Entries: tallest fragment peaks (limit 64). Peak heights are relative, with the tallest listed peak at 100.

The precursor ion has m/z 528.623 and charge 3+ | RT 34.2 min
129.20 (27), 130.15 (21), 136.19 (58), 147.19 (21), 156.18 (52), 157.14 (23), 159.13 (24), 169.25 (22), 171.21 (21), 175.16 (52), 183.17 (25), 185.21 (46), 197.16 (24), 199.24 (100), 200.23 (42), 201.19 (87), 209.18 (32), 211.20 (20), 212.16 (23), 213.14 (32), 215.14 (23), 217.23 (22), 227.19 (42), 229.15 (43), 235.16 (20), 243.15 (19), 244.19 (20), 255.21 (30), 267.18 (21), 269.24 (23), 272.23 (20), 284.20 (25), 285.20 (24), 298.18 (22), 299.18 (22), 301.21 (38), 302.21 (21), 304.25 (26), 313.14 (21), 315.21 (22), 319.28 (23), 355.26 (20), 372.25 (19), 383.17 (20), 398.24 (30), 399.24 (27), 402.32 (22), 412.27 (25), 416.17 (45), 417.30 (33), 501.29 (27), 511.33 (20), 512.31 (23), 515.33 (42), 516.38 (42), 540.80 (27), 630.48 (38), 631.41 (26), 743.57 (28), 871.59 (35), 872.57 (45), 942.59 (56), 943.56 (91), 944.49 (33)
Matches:
  ILDYHAQIDIINR | 99%
Modifications: none; Elemental formula: C71H114N20O21; Calculated mass: 1582.8467 Da; Taxon: Apis mellifera; Neutral mass: 1582.847 Da; Order not shown by the fragments: D3-Y4, I11-N12
Fragment matches: 199.24 a2, 136.19 imm Y, 942.59 y8, 175.16 y1, 515.33 y4, 227.19 b2, 630.48 y5, 871.59 y7, 209.18 b2-H2O, 743.57 y6, 540.80 y9++, 412.27 b7-H2O++, 402.32 y3, 272.23 y2-NH3, 372.25 y6++

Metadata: The sample originates from Apis mellifera. Sample details: material: hemocytes; extract: cell-surface tryptic shaving peptides. Digested with trypsin. The instrument was Orbitrap Exploris 240, and the fragmentation method was HCD. Fragment m/z values are accurate only to about 0.5.